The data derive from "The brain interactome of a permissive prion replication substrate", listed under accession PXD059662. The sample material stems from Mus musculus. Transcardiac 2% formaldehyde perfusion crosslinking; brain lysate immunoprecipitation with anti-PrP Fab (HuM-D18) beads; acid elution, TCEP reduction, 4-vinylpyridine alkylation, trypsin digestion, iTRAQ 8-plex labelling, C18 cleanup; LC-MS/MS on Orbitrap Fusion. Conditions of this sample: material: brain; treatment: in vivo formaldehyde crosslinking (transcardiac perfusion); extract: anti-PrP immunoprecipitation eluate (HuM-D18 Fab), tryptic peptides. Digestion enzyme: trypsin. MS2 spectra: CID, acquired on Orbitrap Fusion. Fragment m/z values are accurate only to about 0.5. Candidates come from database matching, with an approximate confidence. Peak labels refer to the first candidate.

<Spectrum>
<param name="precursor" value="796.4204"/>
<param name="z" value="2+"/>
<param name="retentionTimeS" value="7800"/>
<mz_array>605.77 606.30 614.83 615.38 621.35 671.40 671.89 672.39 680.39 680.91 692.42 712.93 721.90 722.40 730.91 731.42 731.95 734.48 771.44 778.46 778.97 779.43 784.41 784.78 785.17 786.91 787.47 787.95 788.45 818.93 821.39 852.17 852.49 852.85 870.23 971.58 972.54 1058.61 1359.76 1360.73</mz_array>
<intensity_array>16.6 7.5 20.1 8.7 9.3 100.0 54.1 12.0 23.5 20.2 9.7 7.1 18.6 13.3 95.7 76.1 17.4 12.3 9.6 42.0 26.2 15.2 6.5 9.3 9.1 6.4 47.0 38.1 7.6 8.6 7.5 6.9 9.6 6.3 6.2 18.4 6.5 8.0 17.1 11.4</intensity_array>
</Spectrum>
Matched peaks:
- y6, 621.35
- y7 +L, 734.48
- y8 +S, 821.39
- b4, 771.44
- b6 +SL, 971.58
- b7 +S, 1058.61
- b10 +STL, 1359.76
- parent-H2O²⁺, 787.47
- b6 M+1, 972.54
- b10 M+1, 1360.73
Interpretation: (itraq8)-DSTYSLSSTLTL [0.90]
Modifications: an iTRAQ 8-plex tag on the N-terminus
Molecular formula: C62[13C]7H114N15[15N]O26
Calculated monoisotopic mass: 1590.8295 Da
Backbone bonds with an ion: 5 of 11
Precursor neutral mass: 1590.826 Da